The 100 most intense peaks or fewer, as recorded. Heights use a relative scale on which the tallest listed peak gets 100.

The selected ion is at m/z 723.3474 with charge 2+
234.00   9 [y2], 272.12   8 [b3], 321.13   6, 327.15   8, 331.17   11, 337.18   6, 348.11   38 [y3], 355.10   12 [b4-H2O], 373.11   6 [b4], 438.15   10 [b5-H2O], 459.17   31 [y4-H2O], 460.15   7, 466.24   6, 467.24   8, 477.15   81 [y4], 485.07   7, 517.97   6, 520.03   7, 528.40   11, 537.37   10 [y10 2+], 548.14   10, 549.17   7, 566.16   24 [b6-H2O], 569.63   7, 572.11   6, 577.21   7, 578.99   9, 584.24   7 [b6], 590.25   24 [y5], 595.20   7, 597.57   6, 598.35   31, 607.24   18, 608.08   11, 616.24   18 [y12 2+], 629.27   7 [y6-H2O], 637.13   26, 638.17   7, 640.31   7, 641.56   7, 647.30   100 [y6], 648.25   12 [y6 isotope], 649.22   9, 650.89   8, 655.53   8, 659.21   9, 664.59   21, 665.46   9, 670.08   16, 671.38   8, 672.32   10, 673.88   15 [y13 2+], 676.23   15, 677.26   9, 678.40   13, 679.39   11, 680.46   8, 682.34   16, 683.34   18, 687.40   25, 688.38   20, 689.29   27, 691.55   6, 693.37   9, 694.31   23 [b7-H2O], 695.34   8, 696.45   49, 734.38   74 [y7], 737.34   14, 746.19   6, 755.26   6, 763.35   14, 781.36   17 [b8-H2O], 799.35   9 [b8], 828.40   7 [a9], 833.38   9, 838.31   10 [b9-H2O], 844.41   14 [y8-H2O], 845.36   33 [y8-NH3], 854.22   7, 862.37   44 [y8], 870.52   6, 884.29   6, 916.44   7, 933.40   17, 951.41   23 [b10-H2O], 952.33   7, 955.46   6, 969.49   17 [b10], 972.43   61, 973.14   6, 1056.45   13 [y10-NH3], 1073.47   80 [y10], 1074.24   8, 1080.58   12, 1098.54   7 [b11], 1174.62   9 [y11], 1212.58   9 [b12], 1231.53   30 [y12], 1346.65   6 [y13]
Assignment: VDGTT[Dehydrated]QQSGIENSK
P(correct): 0.75
Observed mass: 1444.680 Da

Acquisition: Species in the dataset: Mus musculus and Rattus norvegicus. Sample details: material: brain membrane fraction; treatment: affinity purification with anti-NRX1-3; method: Orbitrap Elite, CID top10. The proteins had been digested by trypsin. Fragment tolerance: 0.5 m/z.